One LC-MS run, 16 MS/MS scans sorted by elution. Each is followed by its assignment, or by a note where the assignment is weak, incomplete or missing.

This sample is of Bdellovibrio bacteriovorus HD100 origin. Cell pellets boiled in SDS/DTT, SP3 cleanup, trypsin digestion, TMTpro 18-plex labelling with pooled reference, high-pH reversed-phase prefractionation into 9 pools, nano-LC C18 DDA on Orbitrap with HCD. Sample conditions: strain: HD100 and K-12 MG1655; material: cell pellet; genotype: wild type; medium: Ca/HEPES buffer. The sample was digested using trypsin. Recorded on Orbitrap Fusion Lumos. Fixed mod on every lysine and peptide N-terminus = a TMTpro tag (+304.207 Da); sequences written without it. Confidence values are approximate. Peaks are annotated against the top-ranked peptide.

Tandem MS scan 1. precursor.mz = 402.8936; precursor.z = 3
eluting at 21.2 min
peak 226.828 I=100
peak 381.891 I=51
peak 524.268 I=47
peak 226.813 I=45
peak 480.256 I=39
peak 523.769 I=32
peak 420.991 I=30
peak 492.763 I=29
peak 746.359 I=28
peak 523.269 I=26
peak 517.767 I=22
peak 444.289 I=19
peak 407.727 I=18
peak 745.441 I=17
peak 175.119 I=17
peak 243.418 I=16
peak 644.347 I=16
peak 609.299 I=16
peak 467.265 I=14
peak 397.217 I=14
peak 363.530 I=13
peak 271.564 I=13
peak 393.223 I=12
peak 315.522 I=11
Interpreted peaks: y1 (175.119) | y3 (393.223) | prec-NH3^3 (397.217) | b4^2 (407.727) | y4 (480.256) | y5 (609.299) | y6 (746.359)
Best candidate: RHESFAR (95%)

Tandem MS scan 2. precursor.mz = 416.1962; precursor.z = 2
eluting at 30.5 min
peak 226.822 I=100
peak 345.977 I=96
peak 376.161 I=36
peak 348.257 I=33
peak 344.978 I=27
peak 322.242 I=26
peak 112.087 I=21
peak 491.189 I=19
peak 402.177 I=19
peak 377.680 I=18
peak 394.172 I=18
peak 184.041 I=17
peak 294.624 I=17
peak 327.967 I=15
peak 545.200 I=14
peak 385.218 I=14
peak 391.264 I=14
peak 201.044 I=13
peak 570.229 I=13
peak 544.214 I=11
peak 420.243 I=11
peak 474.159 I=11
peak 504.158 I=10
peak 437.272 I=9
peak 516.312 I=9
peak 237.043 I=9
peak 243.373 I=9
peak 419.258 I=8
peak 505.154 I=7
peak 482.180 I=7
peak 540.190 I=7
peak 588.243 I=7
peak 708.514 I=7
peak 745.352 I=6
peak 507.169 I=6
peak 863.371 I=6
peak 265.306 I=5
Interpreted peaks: no assignments
Best candidate: unknown

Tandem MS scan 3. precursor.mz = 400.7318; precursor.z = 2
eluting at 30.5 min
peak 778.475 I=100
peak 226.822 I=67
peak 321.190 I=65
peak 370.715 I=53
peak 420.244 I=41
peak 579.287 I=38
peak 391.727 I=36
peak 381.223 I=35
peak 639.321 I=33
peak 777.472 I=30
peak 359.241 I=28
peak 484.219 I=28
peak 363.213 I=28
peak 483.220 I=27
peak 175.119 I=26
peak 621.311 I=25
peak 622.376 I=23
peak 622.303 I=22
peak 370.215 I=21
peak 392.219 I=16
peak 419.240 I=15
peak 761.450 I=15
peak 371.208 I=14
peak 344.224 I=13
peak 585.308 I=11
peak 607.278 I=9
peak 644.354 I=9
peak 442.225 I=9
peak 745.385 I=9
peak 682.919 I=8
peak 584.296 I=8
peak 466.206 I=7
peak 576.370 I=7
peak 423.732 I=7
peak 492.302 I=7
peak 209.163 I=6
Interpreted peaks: no assignments
Best candidate: none found

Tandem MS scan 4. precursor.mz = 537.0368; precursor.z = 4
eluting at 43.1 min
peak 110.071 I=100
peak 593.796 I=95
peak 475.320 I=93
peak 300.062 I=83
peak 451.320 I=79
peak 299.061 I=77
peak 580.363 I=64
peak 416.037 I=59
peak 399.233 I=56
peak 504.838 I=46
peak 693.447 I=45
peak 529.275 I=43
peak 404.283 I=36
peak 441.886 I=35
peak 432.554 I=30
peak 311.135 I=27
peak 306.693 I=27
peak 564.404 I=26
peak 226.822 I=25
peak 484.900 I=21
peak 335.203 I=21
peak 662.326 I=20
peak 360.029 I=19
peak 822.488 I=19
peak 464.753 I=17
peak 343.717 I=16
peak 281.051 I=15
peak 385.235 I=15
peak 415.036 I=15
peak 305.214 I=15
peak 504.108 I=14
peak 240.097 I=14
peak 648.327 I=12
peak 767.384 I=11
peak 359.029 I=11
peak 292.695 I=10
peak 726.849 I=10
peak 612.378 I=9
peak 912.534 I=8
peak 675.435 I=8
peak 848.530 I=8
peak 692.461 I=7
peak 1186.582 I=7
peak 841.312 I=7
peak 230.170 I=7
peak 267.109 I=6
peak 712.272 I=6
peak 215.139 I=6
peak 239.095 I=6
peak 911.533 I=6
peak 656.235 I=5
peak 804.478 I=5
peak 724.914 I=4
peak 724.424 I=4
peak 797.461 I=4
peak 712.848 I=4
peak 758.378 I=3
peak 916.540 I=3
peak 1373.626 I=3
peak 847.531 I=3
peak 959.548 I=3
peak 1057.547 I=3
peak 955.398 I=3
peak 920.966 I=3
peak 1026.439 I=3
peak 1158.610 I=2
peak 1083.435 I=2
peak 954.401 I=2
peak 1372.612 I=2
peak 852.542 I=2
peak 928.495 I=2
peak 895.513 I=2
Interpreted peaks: imm. H (110.071) | internal EH (267.109) | whole tag (305.214) | b3^2 (306.693) | b4^2 (335.203) | b5^2 (399.233) | b1 (404.283) | b9^3 (441.886) | y1 (451.320) | b6^2 (464.753) | b2 (475.320) | b10^3 (484.900) | b7^2 (529.275) | y2 (580.363) | b8^2 (593.796) | b3 (612.378) | b9^2 (662.326) | y3-H2O (675.435) | y3 (693.447) | b10^2 (726.849) | y10-H2O^2 (758.378) | y10^2 (767.384) | b5 (797.461) | y4-H2O (804.478) | y4 (822.488) | b6 (928.495) | y5 (959.548) | b7 (1057.547) | b8 (1186.582)
Best candidate: VAHGQMEEHELEK (98%)

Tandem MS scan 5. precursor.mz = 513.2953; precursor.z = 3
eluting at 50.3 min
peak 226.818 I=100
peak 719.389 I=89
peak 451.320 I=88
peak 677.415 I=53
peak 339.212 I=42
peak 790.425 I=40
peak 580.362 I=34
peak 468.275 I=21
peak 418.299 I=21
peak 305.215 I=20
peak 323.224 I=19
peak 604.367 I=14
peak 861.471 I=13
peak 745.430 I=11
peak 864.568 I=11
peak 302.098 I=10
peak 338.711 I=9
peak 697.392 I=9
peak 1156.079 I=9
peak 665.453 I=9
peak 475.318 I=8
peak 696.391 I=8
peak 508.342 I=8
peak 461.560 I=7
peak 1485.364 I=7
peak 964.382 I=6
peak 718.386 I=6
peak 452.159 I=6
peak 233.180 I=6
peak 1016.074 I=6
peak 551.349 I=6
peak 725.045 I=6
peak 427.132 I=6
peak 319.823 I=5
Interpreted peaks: whole tag (305.215) | y3^2 (339.212) | y1 (451.320) | y2 (580.362) | y3 (677.415) | b5 (790.425) | b6 (861.471)
Best candidate: AETSPAPEK (60%)

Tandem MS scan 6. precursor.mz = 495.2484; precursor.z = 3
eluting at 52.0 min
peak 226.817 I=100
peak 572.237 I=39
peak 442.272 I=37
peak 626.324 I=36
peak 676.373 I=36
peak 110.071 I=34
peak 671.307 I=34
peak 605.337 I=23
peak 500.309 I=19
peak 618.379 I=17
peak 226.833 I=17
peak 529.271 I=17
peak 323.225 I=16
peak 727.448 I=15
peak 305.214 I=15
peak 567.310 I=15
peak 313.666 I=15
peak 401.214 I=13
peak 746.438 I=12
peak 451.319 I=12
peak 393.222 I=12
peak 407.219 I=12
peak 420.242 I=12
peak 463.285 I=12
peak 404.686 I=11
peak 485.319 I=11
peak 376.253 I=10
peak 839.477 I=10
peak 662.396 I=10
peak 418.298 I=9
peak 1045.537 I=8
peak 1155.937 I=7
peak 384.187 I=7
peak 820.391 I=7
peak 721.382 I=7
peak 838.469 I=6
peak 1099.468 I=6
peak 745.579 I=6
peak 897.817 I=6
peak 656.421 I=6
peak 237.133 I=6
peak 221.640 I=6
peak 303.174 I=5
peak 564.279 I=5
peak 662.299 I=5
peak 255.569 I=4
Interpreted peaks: no assignments
Best candidate: none found

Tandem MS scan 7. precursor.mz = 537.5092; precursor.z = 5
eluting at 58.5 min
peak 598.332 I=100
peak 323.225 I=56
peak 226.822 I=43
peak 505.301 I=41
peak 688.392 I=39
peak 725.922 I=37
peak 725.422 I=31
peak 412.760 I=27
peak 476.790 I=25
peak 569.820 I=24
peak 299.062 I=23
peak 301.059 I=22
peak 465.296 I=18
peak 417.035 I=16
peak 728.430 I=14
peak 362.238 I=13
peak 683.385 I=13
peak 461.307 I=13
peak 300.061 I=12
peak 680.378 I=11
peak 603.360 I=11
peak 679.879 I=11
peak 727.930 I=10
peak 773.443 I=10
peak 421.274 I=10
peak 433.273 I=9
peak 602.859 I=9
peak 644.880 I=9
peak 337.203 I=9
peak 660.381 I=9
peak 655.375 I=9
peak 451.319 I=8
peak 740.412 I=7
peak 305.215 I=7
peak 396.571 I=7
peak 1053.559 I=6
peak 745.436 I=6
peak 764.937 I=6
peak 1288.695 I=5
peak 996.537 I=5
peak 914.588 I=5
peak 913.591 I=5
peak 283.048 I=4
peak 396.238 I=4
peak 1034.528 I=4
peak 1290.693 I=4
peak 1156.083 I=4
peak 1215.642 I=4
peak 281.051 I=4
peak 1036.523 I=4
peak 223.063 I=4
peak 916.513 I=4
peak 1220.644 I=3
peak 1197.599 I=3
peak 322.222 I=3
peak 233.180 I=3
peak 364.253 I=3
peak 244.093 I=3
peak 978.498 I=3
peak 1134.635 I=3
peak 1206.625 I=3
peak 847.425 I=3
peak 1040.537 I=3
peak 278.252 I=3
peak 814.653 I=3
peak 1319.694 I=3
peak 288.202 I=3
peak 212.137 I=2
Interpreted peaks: no assignments
Best candidate: no peptide assigned

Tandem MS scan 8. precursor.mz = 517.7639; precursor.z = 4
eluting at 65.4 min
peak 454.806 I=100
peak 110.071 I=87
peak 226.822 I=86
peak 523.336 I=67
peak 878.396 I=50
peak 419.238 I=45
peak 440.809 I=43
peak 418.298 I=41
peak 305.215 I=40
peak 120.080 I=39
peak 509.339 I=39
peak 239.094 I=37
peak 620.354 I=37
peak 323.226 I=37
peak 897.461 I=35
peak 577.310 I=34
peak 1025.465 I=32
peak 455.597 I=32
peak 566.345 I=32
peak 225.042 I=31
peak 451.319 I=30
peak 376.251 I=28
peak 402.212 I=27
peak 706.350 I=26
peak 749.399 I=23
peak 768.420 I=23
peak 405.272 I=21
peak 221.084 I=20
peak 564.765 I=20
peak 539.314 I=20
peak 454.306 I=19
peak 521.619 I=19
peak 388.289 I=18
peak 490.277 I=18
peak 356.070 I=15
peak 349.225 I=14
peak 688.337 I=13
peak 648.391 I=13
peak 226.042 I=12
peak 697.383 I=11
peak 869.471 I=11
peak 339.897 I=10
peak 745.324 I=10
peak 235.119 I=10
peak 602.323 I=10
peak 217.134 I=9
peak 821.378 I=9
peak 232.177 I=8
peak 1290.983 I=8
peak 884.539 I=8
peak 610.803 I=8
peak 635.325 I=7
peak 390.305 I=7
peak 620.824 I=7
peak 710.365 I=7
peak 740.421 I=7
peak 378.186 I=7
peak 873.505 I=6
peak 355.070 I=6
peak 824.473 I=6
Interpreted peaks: no assignments
Best candidate: not identified

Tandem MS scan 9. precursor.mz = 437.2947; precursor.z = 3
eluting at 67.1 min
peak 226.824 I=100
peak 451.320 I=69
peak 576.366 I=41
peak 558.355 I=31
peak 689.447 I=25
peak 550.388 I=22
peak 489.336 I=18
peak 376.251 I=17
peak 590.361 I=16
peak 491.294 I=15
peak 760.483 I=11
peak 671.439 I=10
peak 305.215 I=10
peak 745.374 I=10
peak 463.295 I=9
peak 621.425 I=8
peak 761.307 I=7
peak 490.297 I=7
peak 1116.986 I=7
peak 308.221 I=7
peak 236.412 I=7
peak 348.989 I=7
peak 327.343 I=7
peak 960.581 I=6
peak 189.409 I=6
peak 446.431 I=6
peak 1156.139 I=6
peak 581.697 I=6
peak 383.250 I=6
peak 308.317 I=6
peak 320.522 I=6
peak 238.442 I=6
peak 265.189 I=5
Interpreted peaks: whole tag (305.215) | b1 (376.251) | y1 (451.320) | b2 (489.336) | y2 (550.388) | b3-H2O (558.355) | b3 (576.366) | y3 (621.425) | b4-H2O (671.439) | b4 (689.447) | b5 (760.483)
Best candidate: AISLAVK (90%)

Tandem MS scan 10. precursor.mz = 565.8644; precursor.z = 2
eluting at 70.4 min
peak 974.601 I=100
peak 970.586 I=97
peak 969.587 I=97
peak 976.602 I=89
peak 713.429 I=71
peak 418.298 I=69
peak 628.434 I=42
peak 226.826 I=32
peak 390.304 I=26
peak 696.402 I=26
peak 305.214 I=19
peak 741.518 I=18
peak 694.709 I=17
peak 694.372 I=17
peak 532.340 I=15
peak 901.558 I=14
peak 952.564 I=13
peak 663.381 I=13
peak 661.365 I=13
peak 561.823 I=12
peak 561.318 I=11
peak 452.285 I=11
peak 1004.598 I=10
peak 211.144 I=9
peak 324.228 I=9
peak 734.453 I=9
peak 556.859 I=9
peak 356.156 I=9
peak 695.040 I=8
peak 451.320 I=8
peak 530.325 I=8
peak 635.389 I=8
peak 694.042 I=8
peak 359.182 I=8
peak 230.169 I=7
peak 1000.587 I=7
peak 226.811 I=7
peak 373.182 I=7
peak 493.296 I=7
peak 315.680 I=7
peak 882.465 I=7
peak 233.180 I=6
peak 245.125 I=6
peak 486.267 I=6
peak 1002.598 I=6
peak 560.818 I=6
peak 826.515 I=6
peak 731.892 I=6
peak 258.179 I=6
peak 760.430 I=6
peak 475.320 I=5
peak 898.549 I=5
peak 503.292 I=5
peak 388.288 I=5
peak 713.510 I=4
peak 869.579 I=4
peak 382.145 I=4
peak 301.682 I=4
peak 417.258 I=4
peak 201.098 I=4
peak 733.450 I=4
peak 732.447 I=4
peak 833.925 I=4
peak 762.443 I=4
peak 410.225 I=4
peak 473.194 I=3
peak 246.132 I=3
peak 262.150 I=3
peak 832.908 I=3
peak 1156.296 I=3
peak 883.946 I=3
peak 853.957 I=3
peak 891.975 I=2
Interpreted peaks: no assignments
Best candidate: no confident match

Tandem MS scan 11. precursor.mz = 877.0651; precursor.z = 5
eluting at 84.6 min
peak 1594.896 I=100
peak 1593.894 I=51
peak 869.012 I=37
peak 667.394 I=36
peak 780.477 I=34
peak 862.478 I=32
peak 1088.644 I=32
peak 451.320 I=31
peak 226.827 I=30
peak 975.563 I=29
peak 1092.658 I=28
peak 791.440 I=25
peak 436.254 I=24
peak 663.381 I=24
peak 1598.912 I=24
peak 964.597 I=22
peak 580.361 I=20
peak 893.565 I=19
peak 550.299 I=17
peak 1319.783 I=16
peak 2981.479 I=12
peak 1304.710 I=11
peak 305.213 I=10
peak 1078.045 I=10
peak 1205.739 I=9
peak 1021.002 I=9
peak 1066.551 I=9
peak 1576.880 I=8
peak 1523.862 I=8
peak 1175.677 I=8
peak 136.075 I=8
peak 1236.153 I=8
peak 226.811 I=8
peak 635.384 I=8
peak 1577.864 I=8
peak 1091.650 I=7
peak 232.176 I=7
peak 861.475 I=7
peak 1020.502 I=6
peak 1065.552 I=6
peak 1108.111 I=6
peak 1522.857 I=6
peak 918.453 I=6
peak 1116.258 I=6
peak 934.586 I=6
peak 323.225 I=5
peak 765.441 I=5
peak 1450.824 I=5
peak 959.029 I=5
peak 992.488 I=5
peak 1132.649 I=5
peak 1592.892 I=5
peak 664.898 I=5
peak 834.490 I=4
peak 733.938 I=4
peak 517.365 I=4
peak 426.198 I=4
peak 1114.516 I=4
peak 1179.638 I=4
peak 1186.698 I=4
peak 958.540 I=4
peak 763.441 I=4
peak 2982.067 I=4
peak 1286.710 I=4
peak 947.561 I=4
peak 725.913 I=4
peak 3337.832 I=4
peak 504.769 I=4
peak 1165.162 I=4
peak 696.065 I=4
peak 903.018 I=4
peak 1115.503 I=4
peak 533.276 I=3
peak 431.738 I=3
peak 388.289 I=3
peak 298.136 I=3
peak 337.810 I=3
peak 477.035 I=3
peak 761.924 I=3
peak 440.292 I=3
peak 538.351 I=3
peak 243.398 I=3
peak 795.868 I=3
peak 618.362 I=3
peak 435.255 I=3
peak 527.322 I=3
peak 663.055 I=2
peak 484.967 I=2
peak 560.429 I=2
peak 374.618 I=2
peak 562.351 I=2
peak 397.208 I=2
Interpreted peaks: no assignments
Best candidate: no peptide assigned
Seems to contain ions of: MNIQALLSEK, 2+, precursor 878.02. Ions: y1 (451.320) | b2 (550.299) | y2 (580.361) | b3 (663.381) | y3 (667.394) | y4 (780.477) | b4 (791.440) | b5 (862.478) | y5 (893.565) | y6 (964.597) | b6 (975.563) | b7 (1088.644) | y7 (1092.658) | b8 (1175.677) | y8 (1205.739) | y9 (1319.783)

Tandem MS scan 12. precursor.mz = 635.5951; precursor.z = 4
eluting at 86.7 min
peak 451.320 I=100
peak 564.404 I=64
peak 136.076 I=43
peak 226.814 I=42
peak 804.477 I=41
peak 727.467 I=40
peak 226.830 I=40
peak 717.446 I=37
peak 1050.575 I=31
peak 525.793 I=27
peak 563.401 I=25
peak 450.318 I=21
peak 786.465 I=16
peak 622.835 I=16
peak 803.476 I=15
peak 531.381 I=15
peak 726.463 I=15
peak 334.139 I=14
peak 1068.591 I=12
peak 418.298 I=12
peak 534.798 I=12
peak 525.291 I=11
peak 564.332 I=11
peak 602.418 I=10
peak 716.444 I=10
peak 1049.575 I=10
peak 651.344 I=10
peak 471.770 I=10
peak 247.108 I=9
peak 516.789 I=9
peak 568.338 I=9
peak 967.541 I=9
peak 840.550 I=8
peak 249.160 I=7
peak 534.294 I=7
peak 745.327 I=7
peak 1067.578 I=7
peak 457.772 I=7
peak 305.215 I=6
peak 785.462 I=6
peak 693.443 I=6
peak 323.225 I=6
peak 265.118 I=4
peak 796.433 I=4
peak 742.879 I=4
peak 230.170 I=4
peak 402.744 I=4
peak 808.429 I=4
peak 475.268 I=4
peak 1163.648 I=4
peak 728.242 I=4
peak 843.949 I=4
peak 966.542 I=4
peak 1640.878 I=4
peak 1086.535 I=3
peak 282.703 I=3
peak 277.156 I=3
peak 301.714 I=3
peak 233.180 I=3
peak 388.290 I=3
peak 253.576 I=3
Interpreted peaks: y2^2 (282.703) | whole tag (305.215) | y1 (451.320) | b7^2 (471.770) | b3 (564.332) | y2 (564.404) | b10^2 (651.344) | y3 (693.443) | y9^2 (742.879)
Best candidate: TSAIAGHLMDFFNHEIK (75%)

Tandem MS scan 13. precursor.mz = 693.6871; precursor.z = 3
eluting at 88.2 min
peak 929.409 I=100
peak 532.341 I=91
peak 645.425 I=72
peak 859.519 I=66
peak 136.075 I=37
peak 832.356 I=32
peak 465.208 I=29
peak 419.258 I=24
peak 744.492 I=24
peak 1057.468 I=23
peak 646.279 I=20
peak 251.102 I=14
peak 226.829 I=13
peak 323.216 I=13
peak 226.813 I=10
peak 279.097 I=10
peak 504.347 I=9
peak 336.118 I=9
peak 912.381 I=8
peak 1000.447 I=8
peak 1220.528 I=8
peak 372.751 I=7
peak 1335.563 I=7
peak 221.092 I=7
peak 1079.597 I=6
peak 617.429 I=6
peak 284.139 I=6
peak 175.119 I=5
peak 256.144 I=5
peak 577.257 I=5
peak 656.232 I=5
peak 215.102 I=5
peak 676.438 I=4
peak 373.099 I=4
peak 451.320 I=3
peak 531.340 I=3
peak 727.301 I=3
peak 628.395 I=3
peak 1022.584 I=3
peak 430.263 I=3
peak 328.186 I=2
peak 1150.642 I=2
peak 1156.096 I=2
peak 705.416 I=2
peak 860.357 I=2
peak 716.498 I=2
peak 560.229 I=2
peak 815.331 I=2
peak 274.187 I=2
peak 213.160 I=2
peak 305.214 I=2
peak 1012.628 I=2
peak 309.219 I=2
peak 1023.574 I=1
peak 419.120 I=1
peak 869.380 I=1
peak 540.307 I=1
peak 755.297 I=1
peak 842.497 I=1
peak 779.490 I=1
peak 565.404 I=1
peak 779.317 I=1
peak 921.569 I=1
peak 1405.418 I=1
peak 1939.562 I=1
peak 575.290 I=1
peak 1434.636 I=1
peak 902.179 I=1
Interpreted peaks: no assignments
Best candidate: unidentified

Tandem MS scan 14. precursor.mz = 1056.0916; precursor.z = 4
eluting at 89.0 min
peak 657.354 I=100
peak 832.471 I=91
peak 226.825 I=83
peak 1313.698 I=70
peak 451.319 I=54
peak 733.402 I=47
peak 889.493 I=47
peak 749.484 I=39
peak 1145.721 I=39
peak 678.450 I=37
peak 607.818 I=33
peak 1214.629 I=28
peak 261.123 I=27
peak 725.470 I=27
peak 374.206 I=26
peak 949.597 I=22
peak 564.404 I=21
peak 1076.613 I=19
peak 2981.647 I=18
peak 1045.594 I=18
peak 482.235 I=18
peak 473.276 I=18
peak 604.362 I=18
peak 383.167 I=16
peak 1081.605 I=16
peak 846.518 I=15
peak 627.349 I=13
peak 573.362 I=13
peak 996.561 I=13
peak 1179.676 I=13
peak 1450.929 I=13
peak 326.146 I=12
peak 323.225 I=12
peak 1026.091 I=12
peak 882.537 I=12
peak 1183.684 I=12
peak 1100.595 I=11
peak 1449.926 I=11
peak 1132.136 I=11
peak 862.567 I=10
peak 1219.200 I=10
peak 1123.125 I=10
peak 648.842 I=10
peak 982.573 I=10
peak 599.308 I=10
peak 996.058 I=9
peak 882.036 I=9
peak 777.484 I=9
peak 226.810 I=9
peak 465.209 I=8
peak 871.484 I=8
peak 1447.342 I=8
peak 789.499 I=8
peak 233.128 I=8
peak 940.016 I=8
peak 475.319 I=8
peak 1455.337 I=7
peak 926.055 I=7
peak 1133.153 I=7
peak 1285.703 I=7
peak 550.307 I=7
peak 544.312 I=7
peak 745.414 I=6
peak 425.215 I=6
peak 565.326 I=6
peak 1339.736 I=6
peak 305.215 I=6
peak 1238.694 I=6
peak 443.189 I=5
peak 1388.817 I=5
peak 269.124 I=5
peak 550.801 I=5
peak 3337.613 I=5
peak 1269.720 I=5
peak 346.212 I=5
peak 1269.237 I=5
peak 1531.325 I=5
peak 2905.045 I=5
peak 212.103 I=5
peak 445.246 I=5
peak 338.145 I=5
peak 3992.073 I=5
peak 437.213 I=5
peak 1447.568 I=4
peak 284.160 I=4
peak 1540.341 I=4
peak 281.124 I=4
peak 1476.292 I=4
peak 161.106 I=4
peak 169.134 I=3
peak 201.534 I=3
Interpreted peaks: no assignments
Best candidate: not identified

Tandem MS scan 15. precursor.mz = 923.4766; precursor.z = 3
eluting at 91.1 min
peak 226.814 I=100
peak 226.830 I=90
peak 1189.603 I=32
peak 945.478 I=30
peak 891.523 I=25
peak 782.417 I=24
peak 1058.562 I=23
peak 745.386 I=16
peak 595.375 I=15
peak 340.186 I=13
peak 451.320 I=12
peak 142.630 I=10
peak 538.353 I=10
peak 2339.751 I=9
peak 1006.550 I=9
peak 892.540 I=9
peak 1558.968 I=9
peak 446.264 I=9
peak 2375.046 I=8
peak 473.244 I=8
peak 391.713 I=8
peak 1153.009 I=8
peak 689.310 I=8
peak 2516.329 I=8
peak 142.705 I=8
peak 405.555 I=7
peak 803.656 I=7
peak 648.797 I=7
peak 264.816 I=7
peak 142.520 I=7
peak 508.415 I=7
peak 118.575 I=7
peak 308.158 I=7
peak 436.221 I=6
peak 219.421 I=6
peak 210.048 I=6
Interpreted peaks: internal PLE (340.186) | y6^2 (446.264) | y1 (451.320) | y2 (538.353) | y3 (595.375) | internal PLEAYD (689.310) | b3 (782.417) | y6 (891.523) | b4 (945.478) | y7 (1006.550) | b5 (1058.562) | b6 (1189.603)
Best candidate: WYQYLMPLEAYDPAQGSK (99%)

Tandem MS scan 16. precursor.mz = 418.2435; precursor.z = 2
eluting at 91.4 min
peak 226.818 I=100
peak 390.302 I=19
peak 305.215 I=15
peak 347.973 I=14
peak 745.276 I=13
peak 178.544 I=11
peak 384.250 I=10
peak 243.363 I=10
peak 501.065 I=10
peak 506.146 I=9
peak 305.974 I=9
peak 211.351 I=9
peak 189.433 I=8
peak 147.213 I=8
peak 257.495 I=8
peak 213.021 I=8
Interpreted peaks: no assignments
Best candidate: unassigned